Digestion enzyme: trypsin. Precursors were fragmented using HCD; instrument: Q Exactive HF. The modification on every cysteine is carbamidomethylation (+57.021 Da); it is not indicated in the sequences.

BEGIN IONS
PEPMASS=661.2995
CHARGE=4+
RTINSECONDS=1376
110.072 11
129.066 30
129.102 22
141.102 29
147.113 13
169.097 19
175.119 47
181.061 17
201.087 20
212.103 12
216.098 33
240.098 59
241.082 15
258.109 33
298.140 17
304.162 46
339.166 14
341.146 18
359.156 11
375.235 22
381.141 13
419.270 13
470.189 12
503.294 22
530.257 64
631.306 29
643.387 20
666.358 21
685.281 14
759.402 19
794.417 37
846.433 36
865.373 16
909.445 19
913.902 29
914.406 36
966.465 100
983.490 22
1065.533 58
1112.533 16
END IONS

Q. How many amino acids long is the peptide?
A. 23 residues.

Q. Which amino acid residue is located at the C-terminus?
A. Residue: arginine (R).

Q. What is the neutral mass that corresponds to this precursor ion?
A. 2641.169 Da, calculated as (m/z − 1.00728) × 4.

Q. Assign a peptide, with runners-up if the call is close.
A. SQEGTAEIPAECQEEHSKTPEER
Est. probability: 99%

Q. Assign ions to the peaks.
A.
- 110.072: imm(H)
- 141.102: int PA-28
- 169.097: int PA
- 175.119: y_1
- 201.087: int AE
- 216.098: b_2
- 298.140: int PAE
- 304.162: y_2
- 359.156: int EGTA
- 530.257: y_4
- 631.306: y_5
- 685.281: b_7-18
- 759.402: y_6
- 846.433: y_7
- 865.373: y_14^2+
- 913.902: y_15^2+
- 914.406: y_15^2+ M+1
- 983.490: y_8
- 1112.533: y_9
Looks chimeric with: EQVGDQYQTVR (2+), giving b_2 258.109, y_3 375.235, y_4 503.294, y_5 666.358, y_6 794.417, y_7 909.445, y_8 966.465, y_9 1065.533